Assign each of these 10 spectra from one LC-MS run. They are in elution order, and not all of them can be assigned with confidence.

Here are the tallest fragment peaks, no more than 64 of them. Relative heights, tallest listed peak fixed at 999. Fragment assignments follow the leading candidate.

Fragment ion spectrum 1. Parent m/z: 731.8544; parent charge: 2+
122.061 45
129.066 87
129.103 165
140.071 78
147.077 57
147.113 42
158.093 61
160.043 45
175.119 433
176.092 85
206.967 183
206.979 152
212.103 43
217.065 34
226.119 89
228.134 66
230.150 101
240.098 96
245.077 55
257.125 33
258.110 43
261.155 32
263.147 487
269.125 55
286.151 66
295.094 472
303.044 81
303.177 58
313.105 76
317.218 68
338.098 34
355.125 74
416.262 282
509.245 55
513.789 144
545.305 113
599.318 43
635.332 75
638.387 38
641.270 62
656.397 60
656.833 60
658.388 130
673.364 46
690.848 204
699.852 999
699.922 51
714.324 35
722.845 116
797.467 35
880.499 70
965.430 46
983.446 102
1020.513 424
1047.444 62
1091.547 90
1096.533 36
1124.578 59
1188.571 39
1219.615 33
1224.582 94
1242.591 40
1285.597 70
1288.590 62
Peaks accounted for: 175.119 -> y1 | 303.177 -> y2 | 416.262 -> y3 | 545.305 -> y4 | 658.388 -> y5 | 258.110 -> b2 | 1047.444 -> b8 | 1288.590 -> b10 | 158.093 -> y1-NH3 | 286.151 -> y2-NH3 | 797.467 -> y6-NH3 | 1188.571 -> y9-NH3 | 240.098 -> b2-H2O | 355.125 -> b3-H2O | 983.446 -> b8-CH4SO | 1096.533 -> b9-CH4SO | 1224.582 -> b10-CH4SO | 699.852 -> precursor-CH4SO 2+ | 722.845 -> precursor-H2O 2+
Possible peptides: {"EQDEM(+15.99)RLELQR": "near certain"}

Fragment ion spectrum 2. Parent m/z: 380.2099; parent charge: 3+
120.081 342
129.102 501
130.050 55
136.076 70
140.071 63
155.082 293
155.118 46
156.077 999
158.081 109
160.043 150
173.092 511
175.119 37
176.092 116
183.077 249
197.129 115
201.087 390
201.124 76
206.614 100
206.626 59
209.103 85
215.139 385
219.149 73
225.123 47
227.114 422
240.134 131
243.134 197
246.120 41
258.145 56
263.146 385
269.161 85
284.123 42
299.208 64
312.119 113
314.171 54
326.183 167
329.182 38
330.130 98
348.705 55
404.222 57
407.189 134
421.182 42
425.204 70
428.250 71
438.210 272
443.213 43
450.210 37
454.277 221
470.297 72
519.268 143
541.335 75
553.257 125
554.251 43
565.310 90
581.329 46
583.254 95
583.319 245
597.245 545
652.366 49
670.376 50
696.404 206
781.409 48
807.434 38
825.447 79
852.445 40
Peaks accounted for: no ion series assigned
Possible peptides: no confident match

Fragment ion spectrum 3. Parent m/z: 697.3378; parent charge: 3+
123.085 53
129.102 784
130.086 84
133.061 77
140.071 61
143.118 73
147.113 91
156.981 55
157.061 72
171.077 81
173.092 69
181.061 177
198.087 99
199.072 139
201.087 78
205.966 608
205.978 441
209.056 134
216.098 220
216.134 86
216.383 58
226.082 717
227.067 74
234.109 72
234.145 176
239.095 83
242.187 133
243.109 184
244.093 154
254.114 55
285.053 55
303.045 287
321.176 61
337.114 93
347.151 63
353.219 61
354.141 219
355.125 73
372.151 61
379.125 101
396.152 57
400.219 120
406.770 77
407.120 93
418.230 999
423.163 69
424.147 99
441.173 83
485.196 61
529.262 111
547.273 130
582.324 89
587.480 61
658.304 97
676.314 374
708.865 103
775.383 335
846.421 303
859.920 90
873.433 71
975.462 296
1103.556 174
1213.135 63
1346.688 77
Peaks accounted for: 147.113 -> y1 | 234.145 -> y2 | 321.176 -> y3 | 418.230 -> y4 | 547.273 -> y5 | 676.314 -> y6 | 775.383 -> y7 | 846.421 -> y8 | 975.462 -> y9 | 1103.556 -> y10 | 708.865 -> y13 2+ | 859.920 -> y16 2+ | 244.093 -> b2 | 372.151 -> b3 | 658.304 -> b12 2+ | 129.102 -> y1-H2O | 130.086 -> y1-NH3 | 216.134 -> y2-H2O | 400.219 -> y4-H2O | 529.262 -> y5-H2O | 226.082 -> b2-H2O | 227.067 -> b2-NH3 | 354.141 -> b3-H2O | 355.125 -> b3-NH3 | 441.173 -> b4-H2O | 216.098 -> a2 | 173.092 -> internal-AE-CO | 201.087 -> internal-AE | 242.187 -> internal-LK | 243.109 -> internal-NQ
Possible peptides: {"ENQSSQAELKEAVEEPSSK": "near certain"}

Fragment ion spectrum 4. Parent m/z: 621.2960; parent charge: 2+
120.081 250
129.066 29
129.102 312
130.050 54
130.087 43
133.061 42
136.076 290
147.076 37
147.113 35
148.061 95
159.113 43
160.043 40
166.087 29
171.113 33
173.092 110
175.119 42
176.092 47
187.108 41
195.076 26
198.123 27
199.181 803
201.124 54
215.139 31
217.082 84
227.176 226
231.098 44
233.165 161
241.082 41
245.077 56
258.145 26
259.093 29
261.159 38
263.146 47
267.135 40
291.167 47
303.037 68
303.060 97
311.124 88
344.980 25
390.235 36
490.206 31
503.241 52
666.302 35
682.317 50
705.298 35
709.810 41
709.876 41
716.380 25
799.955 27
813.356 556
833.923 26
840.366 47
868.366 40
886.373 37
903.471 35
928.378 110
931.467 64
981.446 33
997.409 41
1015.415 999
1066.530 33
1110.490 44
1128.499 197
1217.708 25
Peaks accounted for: 148.061 -> y1 | 311.124 -> y2 | 682.317 -> y5 | 813.356 -> y6 | 928.378 -> y7 | 1015.415 -> y8 | 1128.499 -> y9 | 227.176 -> b2 | 716.380 -> b6 | 931.467 -> b8 | 130.050 -> y1-H2O | 997.409 -> y8-H2O | 1110.490 -> y9-H2O | 199.181 -> a2 | 903.471 -> a8 | 201.124 -> internal-LS | 490.206 -> internal-SDMR | 503.241 -> internal-MRSQ | 136.076 -> imm Y
Possible peptides: {"ILSDMRSQYE": "near certain"}

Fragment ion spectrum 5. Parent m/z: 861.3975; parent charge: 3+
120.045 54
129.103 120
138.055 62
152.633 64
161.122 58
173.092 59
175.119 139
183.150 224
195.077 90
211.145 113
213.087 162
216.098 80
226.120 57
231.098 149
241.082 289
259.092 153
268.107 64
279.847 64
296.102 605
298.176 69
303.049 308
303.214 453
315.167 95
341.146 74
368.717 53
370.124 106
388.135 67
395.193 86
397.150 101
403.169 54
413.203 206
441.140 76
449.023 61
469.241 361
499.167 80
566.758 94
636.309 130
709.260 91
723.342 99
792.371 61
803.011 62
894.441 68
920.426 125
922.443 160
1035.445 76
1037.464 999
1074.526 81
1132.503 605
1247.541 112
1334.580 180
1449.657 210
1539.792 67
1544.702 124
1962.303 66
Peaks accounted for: 175.119 -> y1 | 303.214 -> y2 | 792.371 -> y6 | 920.426 -> y7 | 1035.445 -> y8 | 1132.503 -> y9 | 566.758 -> y9 2+ | 1247.541 -> y10 | 1544.702 -> y13 | 636.309 -> b6 | 723.342 -> b7 | 922.443 -> b9 | 1037.464 -> b10 | 1449.657 -> b14 | 894.441 -> a9 | 183.150 -> internal-PL-CO | 211.145 -> internal-PL | 213.087 -> internal-DP | 216.098 -> internal-SQ | 298.176 -> internal-PLS | 341.146 -> internal-PDQ | 413.203 -> internal-DPLS
Possible peptides: {"SRSFSASQADPLSDPDQMNEDKR isolated at M+1": "near certain"}

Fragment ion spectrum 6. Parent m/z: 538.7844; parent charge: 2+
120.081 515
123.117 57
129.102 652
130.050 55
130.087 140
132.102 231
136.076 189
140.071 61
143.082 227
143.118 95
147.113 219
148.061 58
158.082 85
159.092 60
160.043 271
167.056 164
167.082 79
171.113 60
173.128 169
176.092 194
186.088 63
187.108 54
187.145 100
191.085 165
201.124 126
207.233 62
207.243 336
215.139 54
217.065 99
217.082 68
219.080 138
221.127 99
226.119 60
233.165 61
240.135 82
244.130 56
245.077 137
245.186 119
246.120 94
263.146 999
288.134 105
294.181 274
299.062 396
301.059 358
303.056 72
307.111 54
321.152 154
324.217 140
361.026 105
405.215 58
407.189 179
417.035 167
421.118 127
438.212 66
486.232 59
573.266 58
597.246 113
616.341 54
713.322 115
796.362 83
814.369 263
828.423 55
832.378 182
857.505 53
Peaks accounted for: 132.102 -> y1 | 245.186 -> y2 | 244.130 -> b2 | 486.232 -> b5 | 573.266 -> b6 | 832.378 -> b9 | 226.119 -> b2-H2O | 713.322 -> b8-H2O | 814.369 -> b9-H2O
Possible peptides: {"KDGNASGTTLL": "very likely"}

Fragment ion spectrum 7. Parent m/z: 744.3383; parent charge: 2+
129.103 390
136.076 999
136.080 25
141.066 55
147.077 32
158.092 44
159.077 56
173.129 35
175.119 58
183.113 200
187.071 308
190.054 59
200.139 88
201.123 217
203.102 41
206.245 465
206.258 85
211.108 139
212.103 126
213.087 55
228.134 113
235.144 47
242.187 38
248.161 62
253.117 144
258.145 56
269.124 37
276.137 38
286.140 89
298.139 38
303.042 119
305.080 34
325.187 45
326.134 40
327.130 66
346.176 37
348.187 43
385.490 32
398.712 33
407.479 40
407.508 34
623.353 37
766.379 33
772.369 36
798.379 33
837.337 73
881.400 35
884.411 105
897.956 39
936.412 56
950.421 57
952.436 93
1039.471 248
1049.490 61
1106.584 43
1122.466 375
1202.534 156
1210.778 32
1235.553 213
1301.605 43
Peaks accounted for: 253.117 -> y2 | 766.379 -> y6 | 881.400 -> y7 | 952.436 -> y8 | 1039.471 -> y9 | 1202.534 -> y10 | 1301.605 -> y11 | 187.071 -> b2 | 286.140 -> b3 | 1122.466 -> b10 | 1235.553 -> b11 | 159.077 -> a2 | 258.145 -> a3 | 136.076 -> imm Y
Possible peptides: {"GEVYSADREDLYA": "near certain"}

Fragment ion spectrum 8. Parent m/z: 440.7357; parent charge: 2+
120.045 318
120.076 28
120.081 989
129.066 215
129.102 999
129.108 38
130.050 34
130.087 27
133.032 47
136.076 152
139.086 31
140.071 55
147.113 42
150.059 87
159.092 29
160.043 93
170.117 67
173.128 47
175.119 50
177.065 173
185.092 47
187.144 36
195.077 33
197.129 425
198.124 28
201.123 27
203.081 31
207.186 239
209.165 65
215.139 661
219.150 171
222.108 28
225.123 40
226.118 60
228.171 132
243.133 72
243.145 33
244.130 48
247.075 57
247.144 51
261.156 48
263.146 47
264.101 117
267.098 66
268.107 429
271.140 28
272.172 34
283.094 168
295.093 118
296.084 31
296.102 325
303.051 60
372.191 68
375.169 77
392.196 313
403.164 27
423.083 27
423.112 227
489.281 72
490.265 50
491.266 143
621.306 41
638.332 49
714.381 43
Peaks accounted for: 150.059 -> y1 | 264.101 -> y2 | 392.196 -> y3 | 491.266 -> y4 | 638.332 -> y5 | 243.133 -> b2 | 247.075 -> y2-NH3 | 375.169 -> y3-NH3 | 621.306 -> y5-NH3 | 225.123 -> b2-H2O | 372.191 -> b3-H2O | 714.381 -> b6-NH3 | 215.139 -> a2 | 489.281 -> internal-FVKN | 120.081 -> imm F
Possible peptides: {"EIFVKNM": "near certain"}

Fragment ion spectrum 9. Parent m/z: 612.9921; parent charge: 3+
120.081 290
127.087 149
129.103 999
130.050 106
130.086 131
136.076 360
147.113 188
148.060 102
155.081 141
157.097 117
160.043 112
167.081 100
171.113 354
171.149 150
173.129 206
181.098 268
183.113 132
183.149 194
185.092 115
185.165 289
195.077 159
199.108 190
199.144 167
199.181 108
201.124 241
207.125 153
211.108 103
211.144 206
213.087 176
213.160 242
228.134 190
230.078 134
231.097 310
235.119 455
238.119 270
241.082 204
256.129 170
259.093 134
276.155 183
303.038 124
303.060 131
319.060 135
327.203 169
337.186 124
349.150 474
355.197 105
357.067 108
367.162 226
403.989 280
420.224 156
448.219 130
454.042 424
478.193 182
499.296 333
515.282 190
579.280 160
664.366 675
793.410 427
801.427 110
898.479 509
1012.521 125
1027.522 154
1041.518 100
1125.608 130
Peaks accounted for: 147.113 -> y1 | 664.366 -> y6 | 801.427 -> y7 | 898.479 -> y8 | 1012.521 -> y9 | 1125.608 -> y10 | 259.093 -> b2 | 129.103 -> y1-H2O | 130.086 -> y1-NH3 | 241.082 -> b2-H2O | 231.097 -> a2 | 238.119 -> internal-GPT-H2O | 256.129 -> internal-GPT | 327.203 -> internal-VLN | 355.197 -> internal-GPTV | 136.076 -> imm Y
Possible peptides: {"EEGPTVVLNPHPSLGYK": "very likely"}

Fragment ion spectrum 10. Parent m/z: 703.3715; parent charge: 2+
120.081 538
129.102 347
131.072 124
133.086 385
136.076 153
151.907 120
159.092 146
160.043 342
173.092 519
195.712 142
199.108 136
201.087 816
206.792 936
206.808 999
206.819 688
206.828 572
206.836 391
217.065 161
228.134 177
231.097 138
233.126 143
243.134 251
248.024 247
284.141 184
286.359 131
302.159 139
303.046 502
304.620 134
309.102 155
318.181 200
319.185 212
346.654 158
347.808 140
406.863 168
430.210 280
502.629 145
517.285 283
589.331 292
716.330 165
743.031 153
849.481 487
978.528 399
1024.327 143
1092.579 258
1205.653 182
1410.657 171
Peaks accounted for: 589.331 -> y5 | 849.481 -> y7 | 978.528 -> y8 | 1092.579 -> y9 | 1205.653 -> y10 | 201.087 -> b2 | 173.092 -> a2 | 120.081 -> imm F
Possible peptides: {"AELNEFLTRELA": "very likely"}

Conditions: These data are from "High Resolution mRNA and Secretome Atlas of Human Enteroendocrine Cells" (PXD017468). Species of origin: Homo sapiens. Conditioned medium collected 24 h after 10 µM forskolin stimulation; 10 kDa filtrate peptides desalted by C18 and SCX STAGE tips; nano-LC on Poroshell C18 (95 min gradient), Orbitrap HF-X, data-dependent top-15 HCD. Conditions of this sample: material: organoid conditioned medium; treatment: forskolin; dose: 10 µM; time: 24 h secretion after 5 days differentiation; extract: 10 kDa filtrate, endogenous peptides. Digestion protease: trypsin. Spectra were acquired by HCD fragmentation.